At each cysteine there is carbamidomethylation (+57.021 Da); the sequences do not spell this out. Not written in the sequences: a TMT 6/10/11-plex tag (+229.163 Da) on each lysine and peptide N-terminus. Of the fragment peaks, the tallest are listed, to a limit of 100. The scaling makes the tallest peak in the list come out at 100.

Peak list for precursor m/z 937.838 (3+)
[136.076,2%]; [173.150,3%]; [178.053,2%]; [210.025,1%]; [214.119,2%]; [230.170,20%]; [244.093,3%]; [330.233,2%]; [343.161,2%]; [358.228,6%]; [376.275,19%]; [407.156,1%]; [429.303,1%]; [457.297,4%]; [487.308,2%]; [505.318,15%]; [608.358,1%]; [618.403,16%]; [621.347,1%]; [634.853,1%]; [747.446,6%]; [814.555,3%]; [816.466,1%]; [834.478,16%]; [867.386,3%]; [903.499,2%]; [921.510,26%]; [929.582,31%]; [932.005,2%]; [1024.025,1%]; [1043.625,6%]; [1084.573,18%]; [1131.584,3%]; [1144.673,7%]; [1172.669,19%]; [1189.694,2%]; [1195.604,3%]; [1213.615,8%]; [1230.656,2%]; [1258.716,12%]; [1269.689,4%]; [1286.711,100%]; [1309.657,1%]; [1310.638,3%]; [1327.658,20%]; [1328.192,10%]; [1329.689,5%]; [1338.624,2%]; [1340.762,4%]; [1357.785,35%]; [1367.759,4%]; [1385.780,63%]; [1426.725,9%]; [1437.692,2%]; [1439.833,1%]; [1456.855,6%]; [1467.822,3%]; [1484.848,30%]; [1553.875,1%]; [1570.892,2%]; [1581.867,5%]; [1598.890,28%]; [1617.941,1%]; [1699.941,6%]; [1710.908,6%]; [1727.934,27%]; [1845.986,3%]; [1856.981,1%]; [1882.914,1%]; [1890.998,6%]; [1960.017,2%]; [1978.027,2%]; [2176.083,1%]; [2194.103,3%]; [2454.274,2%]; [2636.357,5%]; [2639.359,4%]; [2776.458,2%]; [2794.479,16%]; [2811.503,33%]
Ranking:
- QVKDNENVVNEYSSELEK (very strong)
Formula: C113[13C]12H202N27[15N]3O42; Calculated mass: 2810.4907 Da; Cleavages seen: 17 of 17; From protein: Fibrinogen beta chain (FGB, P02675); Neutral mass: 2810.492 Da; Order not fixed by the main ion series: none
Fragment assignments:
y1 376.28
y2 505.32
y3 618.40
y4 747.45
y5 834.48
y6 921.51
y7 1084.57
y8 1213.62
y9 1327.66
y10 1426.73
y14 1882.91
y17 2454.27
b1 358.23
b2 457.30
b3 814.56
b4 929.58
b5 1043.63
b6 1172.67
b7 1286.71
b8 1385.78
b9 1484.85
b10 1598.89
b11 1727.93
b12 1891.00
b13 1978.03
b15 2194.10
y2-H2O 487.31
y5-H2O 816.47
y6-H2O 903.50
y8-H2O 1195.60
y9-H2O 1309.66
y9-NH3 1310.64
b7-NH3 1269.69
b7-H2O^2 634.85
b8-H2O 1367.76
b9-NH3 1467.82
b10-NH3 1581.87
b11-NH3 1710.91
b13-H2O 1960.02
b14-H2O^2 1024.03
b15-H2O 2176.08
a1 330.23
a2 429.30
a6 1144.67
a7 1258.72
a8 1357.79
a9 1456.86
a10 1570.89
a11 1699.94
precursor 2811.50
int NV 214.12
int NE 244.09
int ENV 343.16
int NEY 407.16
immonium Y 136.08
intact tag 230.17

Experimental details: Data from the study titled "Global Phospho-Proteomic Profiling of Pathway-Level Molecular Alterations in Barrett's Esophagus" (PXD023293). The sample analysed here came from Homo sapiens. Sample details: material: esophageal biopsy; multiplexed: Barrett's esophagus, paired adjacent normal and non-Barrett's control biopsies. The digest was prepared with trypsin. Acquisition instrument: Q Exactive HF-X. The software merged each recognised isotope cluster into one peak at charge 1.